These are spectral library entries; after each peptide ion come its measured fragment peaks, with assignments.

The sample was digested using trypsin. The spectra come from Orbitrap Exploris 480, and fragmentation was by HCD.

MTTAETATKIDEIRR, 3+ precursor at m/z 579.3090
102.056 2 E immonium
104.053 28 M immonium
112.077 2
112.088 2 R-NH3 immonium
115.088 2
129.103 6
143.119 5
145.098 4 internal TA-CO
147.114 2
159.096 2
160.080 24
171.114 10
173.093 5 internal TA
175.121 9 y1
185.093 3 internal TT-H2O
199.182 4
203.104 2 internal TT
205.102 23 a2
215.086 7 b2-H2O
222.656 2 y3²⁺
228.135 2
233.097 15 b2
242.152 2
246.158 3
260.199 3
271.177 3
287.177 2 y4²⁺
299.173 8
300.180 2
302.149 4
316.132 6 b3-H2O
320.163 4
327.204 3
353.218 2
361.247 3
370.247 4
398.239 5
415.235 2
447.233 2
465.286 2 y7²⁺
468.266 2 y12³⁺
475.243 3
495.941 8
501.944 6 y13³⁺
514.945 2
515.282 3
515.810 6 y8²⁺
518.277 2
523.621 12
539.287 4
548.281 9
551.328 9 y9²⁺
555.943 2
556.284 2
559.282 2
564.952 12
567.303 3
570.314 2
573.355 7 y4
573.633 5 precursor-NH3³⁺
573.956 3
593.337 2 y10-NH3²⁺
601.850 27 y10²⁺
641.858 2
657.368 7 y11-H2O²⁺
659.357 2
661.367 14
666.370 30 y11²⁺
691.384 2
692.879 3 y12-H2O²⁺
693.384 3 y12-NH3²⁺
701.889 46 y12²⁺
711.869 2
723.914 2
730.403 4
743.410 11 y13-H2O²⁺
743.901 10 y13-NH3²⁺
746.365 4
746.879 2
752.414 100 y13²⁺
755.917 6
760.436 28
761.430 7
776.423 2
780.919 3
784.436 2 y6-NH3
784.932 5
785.911 2
793.933 4 y14-H2O²⁺
794.428 8 y14-NH3²⁺
802.938 58 y14²⁺
807.930 3
808.434 4
812.433 2
859.495 4
916.534 9
931.476 3
954.530 2
987.560 11
1329.676 2
Confidence in the match: firm, 99%

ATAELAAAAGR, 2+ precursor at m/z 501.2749
100.077 8
105.174 2
106.188 2
126.818 2
127.089 3
128.341 2
129.068 2 internal AG
129.103 13
145.098 18 a2
155.083 22 b2-H2O
158.093 3 y1-NH3
169.062 4
173.093 24 b2
175.120 9 y1
181.099 4
185.130 3 internal LA
200.105 3 internal AAG
201.088 12 internal AE
226.120 29 b3-H2O
232.142 5 y2
244.132 3 b3
256.165 2 internal LAA
286.151 3 y3-NH3
288.205 30
289.208 32
292.295 2
302.138 9 internal TAE
303.180 9 y3
314.175 7 internal AEL
330.698 3
345.180 6 a4
355.167 3 b4-H2O
373.174 16 b4
374.218 19 y4
415.227 3
420.469 2
441.244 3
445.254 46 y5
458.267 3 a5
468.250 7 b5-H2O
484.256 4
486.256 4 b5
492.265 5 precursor-H2O²⁺
516.292 100 y6
532.267 3
539.285 3 b6-H2O
557.296 2 b6
629.377 60 y7
631.343 6
740.411 5 y8-H2O
758.419 38 y8
817.414 13
829.459 40 y9
988.519 3
Confidence in the match: firm, 99%

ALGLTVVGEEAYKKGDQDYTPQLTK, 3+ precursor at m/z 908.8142
115.115 4
115.171 4
120.676 4
129.103 16 y1-H2O
131.794 4
143.119 6 internal LG-CO
147.114 5 y1
157.134 47 a2
171.114 6 internal LG
173.130 6 internal TV-CO
185.129 29 b2
201.124 8 internal TV
215.141 6 internal LT
242.152 61 b3
248.162 9 y2
254.152 9 internal GLT-H2O
272.162 12 internal GLT
296.200 4
325.189 8 internal QLT-H2O
327.241 29 a4
339.204 5 internal PQL
343.201 6 internal QLT
353.221 10
355.237 13 b4
361.247 8 y3
367.237 5
371.230 8 internal GLTV
424.258 20
428.291 6 a5
438.273 11 b5-H2O
442.269 6
456.283 15 b5
492.321 5
509.346 5
523.328 7
527.357 7 a6
537.341 25 b6-H2O
541.334 7
550.218 5
555.355 13 b6
586.359 46 y5
636.415 7 b7-H2O
654.425 6 b7
687.407 9 y6
697.357 6 y12²⁺
697.861 9 y12²⁺+i
724.037 8
757.721 7
761.405 7 y13²⁺
761.904 7 y13²⁺+i
790.740 7
791.070 14
806.413 5
828.424 4
841.768 4
842.931 7 y14²⁺
847.440 18 y23³⁺
850.470 17 y7
878.456 14 y15²⁺
878.943 8
885.140 5 y24³⁺
888.454 4
897.460 4
902.802 4 precursor-H2O³⁺
903.150 13 precursor-NH3³⁺
903.473 11
905.469 6
912.436 4
934.472 4 y16-NH3²⁺
942.969 14 y16²⁺
943.478 20 y16²⁺+i
965.492 5 y8
978.468 6
998.996 5 y17-NH3²⁺
1007.495 12 y17²⁺
1027.004 7 y18-H2O²⁺
1027.492 8 y18-NH3²⁺
1036.012 100 y18²⁺
1076.531 8 y9-NH3
1085.551 92 y19²⁺
1087.010 14
1093.560 9 y9
1135.086 41 y20²⁺
1136.561 10
1169.514 5
1176.592 5 y21-H2O²⁺
1177.094 10 y21-NH3²⁺
1185.602 77 y21²⁺
1187.090 18
1208.599 4 y10
1242.139 5 y22²⁺
1243.160 4
1261.643 4 y23-H2O²⁺
1265.611 23 y11
1270.658 34 y23²⁺
1271.157 61 y23²⁺+i
1277.638 4
1393.705 16 y12
1486.646 4
1521.787 5 y13
Confidence in the match: firm, 99%